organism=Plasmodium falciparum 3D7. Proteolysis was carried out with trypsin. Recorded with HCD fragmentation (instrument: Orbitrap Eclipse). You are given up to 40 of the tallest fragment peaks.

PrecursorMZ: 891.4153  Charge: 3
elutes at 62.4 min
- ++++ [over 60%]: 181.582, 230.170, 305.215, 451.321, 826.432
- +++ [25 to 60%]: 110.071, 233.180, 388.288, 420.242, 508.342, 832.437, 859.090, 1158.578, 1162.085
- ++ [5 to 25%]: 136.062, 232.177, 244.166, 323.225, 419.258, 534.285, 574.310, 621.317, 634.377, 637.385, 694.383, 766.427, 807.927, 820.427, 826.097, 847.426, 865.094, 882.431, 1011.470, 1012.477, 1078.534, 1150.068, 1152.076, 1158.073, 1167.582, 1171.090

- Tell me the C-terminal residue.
  It is lysine (K).

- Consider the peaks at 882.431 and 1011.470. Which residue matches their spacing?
  Observed 129.039, residue mass 129.043, matched to glutamate (E).

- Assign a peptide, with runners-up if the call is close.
  [+304.2071]-DNSFNEES[+79.9663]K[+304.2071]S[+79.9663]EEGK[+304.2071] - 0.99

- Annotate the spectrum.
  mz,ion
451.321,y1
508.342,y2
637.385,y3
766.427,y4
420.242,b1
534.285,b2
621.317,b3
882.431,b5
1011.470,b6
634.377,y6-98^2
305.215,intact tag
1012.477,b6 M+1

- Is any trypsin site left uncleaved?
  Missed cleavage count: 1; located after K9.

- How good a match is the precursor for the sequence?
  Calc. m/z 891.4152, error +0.1 ppm.